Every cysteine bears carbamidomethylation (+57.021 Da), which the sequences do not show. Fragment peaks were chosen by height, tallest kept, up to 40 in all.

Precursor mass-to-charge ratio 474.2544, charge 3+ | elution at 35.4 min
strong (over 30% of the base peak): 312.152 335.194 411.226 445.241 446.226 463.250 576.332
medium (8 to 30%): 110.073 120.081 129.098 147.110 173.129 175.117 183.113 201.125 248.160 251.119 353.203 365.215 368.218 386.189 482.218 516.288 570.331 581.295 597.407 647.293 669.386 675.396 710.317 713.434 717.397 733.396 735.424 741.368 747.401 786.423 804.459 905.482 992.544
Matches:
* EVTVSTEVLQSTK (confidence 0.99)
Modifications: none; Monoisotopic mass: 1419.7457 Da; Precursor error: -3.0 ppm; Backbone bonds with an ion: 9 of 12; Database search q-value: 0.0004; Neutral mass: 1419.741 Da
Fragment ions: 147.11 [y1] | 201.13 [a2] | 248.16 [y2] | 312.15 [b3-H2O] | 335.19 [y3] | 411.23 [b4-H2O] | 445.24 [y4-H2O] | 446.23 [y4-NH3] | 463.25 [y4] | 576.33 [y5] | 675.40 [y6] | 786.42 [y7-H2O] | 804.46 [y7] | 905.48 [y8] | 992.54 [y9]

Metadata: The sample comes from Cyprinus carpio. Sample details: material: skin mucus; treatment: Ichthyophthirius multifiliis exposure by cohabitation; time: 9 days post-exposure; group: exposed 9 days. Digestion was done with trypsin. Spectrometer: TripleTOF 5600.